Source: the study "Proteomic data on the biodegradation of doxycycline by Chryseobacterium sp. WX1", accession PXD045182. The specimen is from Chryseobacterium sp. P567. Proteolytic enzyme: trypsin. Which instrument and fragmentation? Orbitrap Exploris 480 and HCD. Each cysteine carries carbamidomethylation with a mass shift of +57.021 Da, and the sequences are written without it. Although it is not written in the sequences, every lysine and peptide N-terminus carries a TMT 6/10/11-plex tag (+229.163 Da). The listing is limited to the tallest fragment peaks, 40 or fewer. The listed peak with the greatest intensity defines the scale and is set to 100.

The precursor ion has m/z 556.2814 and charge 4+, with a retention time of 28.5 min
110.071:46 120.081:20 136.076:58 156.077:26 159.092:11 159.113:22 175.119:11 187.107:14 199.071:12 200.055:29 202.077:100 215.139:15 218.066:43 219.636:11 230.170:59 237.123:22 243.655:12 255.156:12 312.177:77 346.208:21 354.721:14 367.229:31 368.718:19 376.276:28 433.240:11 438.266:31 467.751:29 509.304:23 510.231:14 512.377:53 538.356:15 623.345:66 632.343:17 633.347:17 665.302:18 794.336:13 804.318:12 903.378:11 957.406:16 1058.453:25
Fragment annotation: 110.071 immonium H; 136.076 immonium Y; 156.077 y(1); 159.113 int(SV-CO); 187.107 int(SV); 215.139 int(IT); 219.636 b(2)^2; 230.170 whole tag; 255.156 b(3)^2; 312.177 b(4)^2; 367.229 b(1); 368.718 b(5)^2; 433.240 b(6)^2; 438.266 b(2); 467.751 b(7)-H2O^2; 509.304 b(3); 623.345 b(4); 665.302 y(6); 794.336 y(7); 957.406 y(8); 1058.453 y(9)
Plausible peptides:
- HAANLESVITYEGTHDVH: 99%
Backbone bonds with an ion: 11 of 17 | Precursor neutral mass: 2221.096 Da | Termini: one end was not made by the enzyme